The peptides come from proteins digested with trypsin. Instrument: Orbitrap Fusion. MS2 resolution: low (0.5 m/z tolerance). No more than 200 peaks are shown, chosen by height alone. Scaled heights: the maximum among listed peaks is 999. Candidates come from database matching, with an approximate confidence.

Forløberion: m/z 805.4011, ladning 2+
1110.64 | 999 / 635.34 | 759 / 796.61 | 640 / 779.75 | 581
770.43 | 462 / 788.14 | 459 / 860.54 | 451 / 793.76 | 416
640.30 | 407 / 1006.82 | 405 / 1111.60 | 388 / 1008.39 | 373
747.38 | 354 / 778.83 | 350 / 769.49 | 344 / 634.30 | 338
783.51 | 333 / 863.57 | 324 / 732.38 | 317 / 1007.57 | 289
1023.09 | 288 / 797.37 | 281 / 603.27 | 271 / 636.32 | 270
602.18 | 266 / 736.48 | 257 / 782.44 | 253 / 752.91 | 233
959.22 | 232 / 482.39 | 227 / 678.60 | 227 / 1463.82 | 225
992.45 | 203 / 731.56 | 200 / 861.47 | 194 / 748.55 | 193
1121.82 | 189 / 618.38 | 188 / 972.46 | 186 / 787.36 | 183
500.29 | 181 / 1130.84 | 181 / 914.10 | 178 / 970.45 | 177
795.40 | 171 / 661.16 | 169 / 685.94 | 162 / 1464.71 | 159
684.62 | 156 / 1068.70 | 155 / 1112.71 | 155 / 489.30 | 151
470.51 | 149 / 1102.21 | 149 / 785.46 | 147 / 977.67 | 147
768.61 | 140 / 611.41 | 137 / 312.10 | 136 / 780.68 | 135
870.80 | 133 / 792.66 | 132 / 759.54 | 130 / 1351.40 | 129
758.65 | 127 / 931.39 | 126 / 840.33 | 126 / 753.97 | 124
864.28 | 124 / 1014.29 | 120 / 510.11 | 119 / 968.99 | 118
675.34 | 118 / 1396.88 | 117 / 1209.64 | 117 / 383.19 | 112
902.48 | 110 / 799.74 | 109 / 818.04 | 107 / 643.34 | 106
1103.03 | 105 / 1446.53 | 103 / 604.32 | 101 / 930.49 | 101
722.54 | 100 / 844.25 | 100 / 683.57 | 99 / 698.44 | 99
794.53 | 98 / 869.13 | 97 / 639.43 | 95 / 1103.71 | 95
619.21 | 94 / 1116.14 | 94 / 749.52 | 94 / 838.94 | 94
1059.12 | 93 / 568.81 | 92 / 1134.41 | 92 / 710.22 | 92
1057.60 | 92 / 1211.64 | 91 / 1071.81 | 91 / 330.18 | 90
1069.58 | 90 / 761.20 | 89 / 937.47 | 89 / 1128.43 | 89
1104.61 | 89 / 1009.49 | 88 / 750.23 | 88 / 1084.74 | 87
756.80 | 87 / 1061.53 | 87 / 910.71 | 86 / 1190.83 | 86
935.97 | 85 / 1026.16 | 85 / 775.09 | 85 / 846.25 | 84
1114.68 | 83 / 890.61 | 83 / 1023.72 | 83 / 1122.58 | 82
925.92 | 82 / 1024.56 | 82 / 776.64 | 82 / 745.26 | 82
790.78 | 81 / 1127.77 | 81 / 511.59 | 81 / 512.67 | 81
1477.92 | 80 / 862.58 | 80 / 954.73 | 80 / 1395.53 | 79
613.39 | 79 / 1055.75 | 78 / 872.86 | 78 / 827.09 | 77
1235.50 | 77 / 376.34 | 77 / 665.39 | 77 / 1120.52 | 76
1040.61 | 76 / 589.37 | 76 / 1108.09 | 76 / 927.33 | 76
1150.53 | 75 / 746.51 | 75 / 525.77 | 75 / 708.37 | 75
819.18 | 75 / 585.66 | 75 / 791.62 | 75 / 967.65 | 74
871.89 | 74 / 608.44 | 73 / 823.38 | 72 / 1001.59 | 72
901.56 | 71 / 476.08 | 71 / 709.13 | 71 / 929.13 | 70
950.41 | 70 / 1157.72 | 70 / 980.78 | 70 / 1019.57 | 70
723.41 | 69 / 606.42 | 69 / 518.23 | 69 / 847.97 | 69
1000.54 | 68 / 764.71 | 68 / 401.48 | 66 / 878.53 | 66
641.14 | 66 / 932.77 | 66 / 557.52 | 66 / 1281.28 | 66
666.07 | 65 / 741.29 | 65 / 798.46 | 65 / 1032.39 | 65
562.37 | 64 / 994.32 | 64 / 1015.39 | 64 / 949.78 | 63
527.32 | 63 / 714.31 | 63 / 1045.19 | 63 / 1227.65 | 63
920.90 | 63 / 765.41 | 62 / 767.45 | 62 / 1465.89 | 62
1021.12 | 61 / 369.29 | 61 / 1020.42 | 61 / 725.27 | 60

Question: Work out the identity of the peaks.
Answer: y4 = 489.30, y5 = 618.38, y6 = 747.38, y7 = 860.54, y8 = 1023.72, y9 = 1110.64, y10 = 1209.64, b3 = 330.18, b5 = 500.29, b8 = 863.57, b13 = 1463.82, b4-H2O = 383.19, b5-H2O = 482.39, prec-H2O²⁺ = 796.61, y5 13C = 619.21, y6 13C = 748.55, y7 13C = 861.47, y9 13C = 1111.60, b13 13C = 1464.71

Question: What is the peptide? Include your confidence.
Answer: TLDAVSYIEENDIK, high

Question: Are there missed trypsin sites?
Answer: Count: 0.

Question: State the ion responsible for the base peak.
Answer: Identity of m/z 1110.64: y9 - the last 9 residues (SYIEENDIK), charge 1+.

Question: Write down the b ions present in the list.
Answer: b3, b5, b8 and b13.

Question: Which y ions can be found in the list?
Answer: y4, y5, y6, y7, y8, y9 and y10.